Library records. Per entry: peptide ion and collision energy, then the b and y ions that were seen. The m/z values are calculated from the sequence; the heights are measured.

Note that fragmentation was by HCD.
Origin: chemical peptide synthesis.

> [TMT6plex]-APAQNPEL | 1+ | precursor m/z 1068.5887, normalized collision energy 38
1. 301.2073 Th, 100 "b(1)"
2. 597.3558 Th, 41 "b(4)"
3. 469.2972 Th, 34 "b(3)"
4. 711.3987 Th, 32 "b(5)"
5. 358.1973 Th, 24 "y(3)"
6. 398.2601 Th, 17 "b(2)"
7. 472.2402 Th, 4 "y(4)"
8. 768.3887 Th, 4 "y(7)"
9. 937.4941 Th, 3 "b(7)"
10. 261.1445 Th, 2 "y(2)"
11. 808.4515 Th, 2 "b(6)"

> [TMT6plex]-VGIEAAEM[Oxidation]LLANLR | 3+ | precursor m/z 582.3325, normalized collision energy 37
1. 699.4238 Th, 100 "b(5)"
2. 628.3867 Th, 69 "b(4)"
3. 586.3671 Th, 66 "y(5)"
4. 473.2831 Th, 63 "y(4)"
5. 770.4610 Th, 48 "b(6)"
6. 899.5035 Th, 35 "b(7)"
7. 499.3441 Th, 23 "b(3)"
8. 175.1190 Th, 15 "y(1)"
9. 402.2459 Th, 14 "y(3)"
10. 846.4866 Th, 13 "y(7)"
11. 1046.5389 Th, 13 "b(8)"
12. 386.2601 Th, 10 "b(2)"
13. 329.2386 Th, 7 "b(1)"
14. 288.2030 Th, 6 "y(2)"
15. 975.5292 Th, 6 "y(8)"

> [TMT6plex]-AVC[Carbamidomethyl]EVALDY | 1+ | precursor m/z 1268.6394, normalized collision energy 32
1. 689.3490 Th, 100 "b(4)"
2. 859.4545 Th, 88 "b(6)"
3. 788.4174 Th, 79 "b(5)"
4. 1087.5656 Th, 55 "b(8)"
5. 972.5386 Th, 32 "b(7)"
6. 400.2757 Th, 28 "b(2)"
7. 301.2073 Th, 25 "b(1)"
8. 560.3064 Th, 22 "b(3)"
9. 297.1081 Th, 1 "y(2)"

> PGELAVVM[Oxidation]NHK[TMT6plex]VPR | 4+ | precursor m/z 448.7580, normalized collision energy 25
1. 613.3555 Th, 100 "y(8) 2+"
2. 563.8213 Th, 88 "y(7) 2+"
3. 698.4083 Th, 84 "y(10) 2+"
4. 490.3036 Th, 70 "y(6) 2+"
5. 662.8897 Th, 64 "y(9) 2+"
6. 565.6573 Th, 57 "y(13) 3+"
7. 503.6360 Th, 49 "y(11) 3+"
8. 465.9413 Th, 48 "y(10) 3+"
9. 468.2453 Th, 48 "b(5)"
10. 284.1241 Th, 42 "b(3)"
11. 567.3137 Th, 40 "b(6)"
12. 409.2394 Th, 36 "y(8) 3+"
13. 442.2622 Th, 35 "y(9) 3+"
14. 155.0815 Th, 30 "b(2)"
15. 754.9503 Th, 29 "y(11) 2+"
16. 272.1717 Th, 27 "y(2)"
17. 364.7527 Th, 24 "y(4) 2+"
18. 397.2082 Th, 23 "b(4)"
19. 376.2166 Th, 14 "y(7) 3+"
20. 546.6501 Th, 13 "y(12) 3+"
21. 507.6201 Th, 12 "b(12) 3+"
22. 474.5973 Th, 9 "b(11) 3+"
23. 289.1905 Th, 8 "y(5) 3+"
24. 371.2401 Th, 7 "y(3)"
25. 175.1190 Th, 6 "y(1)"
26. 327.2048 Th, 5 "y(6) 3+"
27. 539.9710 Th, 1 "b(13) 3+"
28. 813.4175 Th, 1 "b(8)"

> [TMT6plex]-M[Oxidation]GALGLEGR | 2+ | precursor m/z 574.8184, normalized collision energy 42
1. 232.1404 Th, 100 "y(2)"
2. 175.1190 Th, 34 "y(1)"
3. 772.4312 Th, 28 "y(8)"
4. 531.2885 Th, 9 "y(5)"
5. 715.4097 Th, 7 "y(7)"
6. 675.3697 Th, 6 "b(5)"
7. 644.3726 Th, 5 "y(6)"
8. 361.1830 Th, 4 "y(3)"
9. 505.2642 Th, 4 "b(3)"
10. 377.2056 Th, 3 "b(1)"
11. 474.2671 Th, 3 "y(4)"
12. 618.3483 Th, 2 "b(4)"
13. 434.2271 Th, 1 "b(2)"
14. 788.4538 Th, 1 "b(6)"